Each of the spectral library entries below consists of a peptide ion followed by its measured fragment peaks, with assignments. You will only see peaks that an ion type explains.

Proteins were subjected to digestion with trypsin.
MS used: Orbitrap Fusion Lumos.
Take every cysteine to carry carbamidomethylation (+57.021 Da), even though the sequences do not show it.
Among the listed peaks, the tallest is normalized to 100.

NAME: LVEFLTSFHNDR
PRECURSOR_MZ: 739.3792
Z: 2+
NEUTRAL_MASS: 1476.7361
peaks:
175.118 / 61 (y1)
185.164 / 82 (a2)
213.159 / 63 (b2)
342.202 / 42 (b3)
688.319 / 25 (y5)
775.348 / 60 (y6)
876.395 / 100 (y7)
989.478 / 70 (y8)
1136.550 / 60 (y9)
1265.591 / 69 (y10)
END
Certainty: very strong

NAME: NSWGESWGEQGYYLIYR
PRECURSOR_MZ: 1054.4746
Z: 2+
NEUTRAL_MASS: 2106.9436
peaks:
159.092 / 63 (imm. W)
175.119 / 43 (y1)
202.083 / 15 (b2)
327.132 / 16 (internal-YY)
338.183 / 24 (y2)
451.269 / 16 (y3)
727.412 / 17 (y5)
947.502 / 31 (y7)
1075.555 / 30 (y8)
1261.616 / 100 (y10)
1447.716 / 45 (y11)
1534.726 / 56 (y12)
1720.785 / 60 (y14)
END
Certainty: strong